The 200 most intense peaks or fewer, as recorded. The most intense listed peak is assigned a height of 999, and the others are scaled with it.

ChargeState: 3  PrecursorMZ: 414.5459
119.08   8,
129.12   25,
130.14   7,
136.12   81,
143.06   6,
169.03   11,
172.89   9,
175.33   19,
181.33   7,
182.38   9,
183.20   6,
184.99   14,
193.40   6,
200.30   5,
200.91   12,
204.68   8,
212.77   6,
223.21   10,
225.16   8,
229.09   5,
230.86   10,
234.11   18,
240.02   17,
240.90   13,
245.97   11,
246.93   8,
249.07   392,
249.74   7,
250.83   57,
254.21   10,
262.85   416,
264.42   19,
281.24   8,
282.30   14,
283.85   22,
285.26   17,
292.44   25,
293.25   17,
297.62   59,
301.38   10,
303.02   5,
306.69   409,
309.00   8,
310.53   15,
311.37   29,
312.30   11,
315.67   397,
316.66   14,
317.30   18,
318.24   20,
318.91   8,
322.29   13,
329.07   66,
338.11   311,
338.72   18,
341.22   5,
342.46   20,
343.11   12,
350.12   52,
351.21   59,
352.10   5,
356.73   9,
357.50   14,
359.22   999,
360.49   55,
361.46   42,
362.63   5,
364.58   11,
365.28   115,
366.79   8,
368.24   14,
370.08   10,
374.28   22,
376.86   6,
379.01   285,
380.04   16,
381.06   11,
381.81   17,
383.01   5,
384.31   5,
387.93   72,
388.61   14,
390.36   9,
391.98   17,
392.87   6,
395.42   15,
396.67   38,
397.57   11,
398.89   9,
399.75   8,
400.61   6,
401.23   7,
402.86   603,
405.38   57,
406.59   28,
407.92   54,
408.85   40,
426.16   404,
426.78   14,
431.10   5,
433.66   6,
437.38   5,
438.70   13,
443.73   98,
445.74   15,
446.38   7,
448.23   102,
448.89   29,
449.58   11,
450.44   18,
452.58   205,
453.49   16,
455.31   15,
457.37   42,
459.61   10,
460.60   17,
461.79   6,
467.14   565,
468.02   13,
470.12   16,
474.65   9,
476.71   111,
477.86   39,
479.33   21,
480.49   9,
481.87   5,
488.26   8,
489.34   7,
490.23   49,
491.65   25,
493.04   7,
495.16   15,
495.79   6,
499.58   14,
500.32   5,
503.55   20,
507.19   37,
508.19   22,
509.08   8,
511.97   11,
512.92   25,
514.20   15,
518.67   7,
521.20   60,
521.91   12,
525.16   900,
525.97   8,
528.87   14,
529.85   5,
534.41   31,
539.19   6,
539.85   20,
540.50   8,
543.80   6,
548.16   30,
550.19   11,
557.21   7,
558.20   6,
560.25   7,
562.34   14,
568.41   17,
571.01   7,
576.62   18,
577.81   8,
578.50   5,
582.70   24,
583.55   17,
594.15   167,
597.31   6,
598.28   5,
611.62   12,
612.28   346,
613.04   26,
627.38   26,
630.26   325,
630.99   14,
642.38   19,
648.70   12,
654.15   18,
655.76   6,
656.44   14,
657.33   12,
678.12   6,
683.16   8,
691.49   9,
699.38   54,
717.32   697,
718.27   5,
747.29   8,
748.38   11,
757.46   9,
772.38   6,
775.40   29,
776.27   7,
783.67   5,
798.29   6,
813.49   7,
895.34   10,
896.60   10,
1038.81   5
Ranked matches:
1. KAEPVSYEYR 0.99
Modified residues: none | Formula: C56H84N14O18 | Error: +5.7 ppm | Bond coverage: 7 of 9 | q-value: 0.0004 | Measured neutral mass: 1240.616 Da | Residues whose order the peaks leave open: K1-E3
Peak identities: 136.12 immonium Y; 262.85 b5++; 297.62 b6-H2O++; 306.69 b6++; 315.67 y4++; 329.07 b3; 338.11 y2; 350.12 y5-H2O++; 359.22 y5++; 379.01 b7-H2O++; 426.16 b4; 443.73 b8-H2O++; 448.23 y7-H2O++; 452.58 b8++; 457.37 y7++; 467.14 y3; 468.02 y3 M+1; 507.19 b5-H2O; 525.16 b5 or b9-H2O++; 534.41 b9++; 612.28 b6; 630.26 y4; 717.32 y5; 718.27 y5 M+1; 775.40 b7; 776.27 b7 M+1

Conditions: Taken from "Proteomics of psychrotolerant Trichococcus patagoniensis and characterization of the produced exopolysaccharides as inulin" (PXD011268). The sample is from Trichococcus patagoniensis. Digestion was done with trypsin. Fragmentation was carried out by CID, with LTQ Orbitrap as the instrument. Fragment m/z values are accurate only to about 0.5.